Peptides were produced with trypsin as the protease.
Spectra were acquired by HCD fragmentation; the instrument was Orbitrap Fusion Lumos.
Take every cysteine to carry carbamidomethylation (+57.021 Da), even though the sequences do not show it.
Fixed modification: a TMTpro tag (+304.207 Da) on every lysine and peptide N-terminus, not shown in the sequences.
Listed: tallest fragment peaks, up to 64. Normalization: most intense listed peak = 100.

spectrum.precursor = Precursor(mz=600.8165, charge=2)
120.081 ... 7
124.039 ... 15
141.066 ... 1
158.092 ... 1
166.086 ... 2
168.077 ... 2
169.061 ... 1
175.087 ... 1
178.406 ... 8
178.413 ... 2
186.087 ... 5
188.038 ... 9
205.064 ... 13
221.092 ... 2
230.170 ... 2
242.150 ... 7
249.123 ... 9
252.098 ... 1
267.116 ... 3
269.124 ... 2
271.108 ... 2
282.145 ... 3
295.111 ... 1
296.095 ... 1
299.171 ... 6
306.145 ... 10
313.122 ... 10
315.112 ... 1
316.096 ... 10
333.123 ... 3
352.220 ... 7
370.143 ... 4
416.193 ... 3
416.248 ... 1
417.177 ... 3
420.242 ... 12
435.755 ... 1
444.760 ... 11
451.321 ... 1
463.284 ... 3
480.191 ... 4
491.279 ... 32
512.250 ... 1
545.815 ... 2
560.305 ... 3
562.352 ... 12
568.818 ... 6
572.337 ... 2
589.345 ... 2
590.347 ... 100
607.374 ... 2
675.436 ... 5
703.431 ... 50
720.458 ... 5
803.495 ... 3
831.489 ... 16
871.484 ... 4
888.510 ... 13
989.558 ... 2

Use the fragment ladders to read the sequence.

The precursor at m/z 600.8165, charge 2+, has a neutral mass of 1199.618 Da.

Stepping through the y ions from the C-terminus, beginning from water plus a proton (19.018):
y1 166.086: +147.068 = F
y2 313.122: +147.036 = M(+15.99)
y3 370.143: +57.021 = G
The whole peptide (MH+) lies 830.48 above the last y ion, matching a stretch that the mass alone does not identify

Stepping through the b ions from the N-terminus, beginning from a proton (1.007):
b1 420.242: +419.235 = D with the terminal +304.21
b2 491.279: +71.037 = A
b3 590.347: +99.068 = V
b4 703.431: +113.084 = L/I
b5 831.489: +128.058 = Q
b6 888.510: +57.021 = G
From the end of the b ladder to the whole peptide (MH+, less water): 294.11 = a gap that may be F + M(+15.99), or M + Y (this step gives no order)

This spectrum was matched to DAVLQGM(ox)F, which has a computed mass of 1199.618 Da. Caveat: nothing in these steps tells L from I.

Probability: 0.99
Peak identities:
  120.081 imm. F
  158.092 int. QG-CO
  166.086 y(1)
  186.087 int. QG
  205.064 int. GM(ox)
  242.150 int. LQ
  249.123 y(2)-CH4SO
  295.111 y(2)-H2O
  299.171 int. LQG
  306.145 y(3)-CH4SO
  313.122 y(2)
  333.123 int. QGM(ox)
  370.143 y(3)
  420.242 b(1)
  463.284 a(2)
  480.191 y(4)-H2O
  491.279 b(2)
  562.352 a(3)
  568.818 precursor-CH4SO^2+
  572.337 b(3)-H2O
  590.347 b(3)
  675.436 a(4)
  703.431 b(4)
  803.495 a(5)
  831.489 b(5)
  871.484 b(6)-NH3
  888.510 b(6)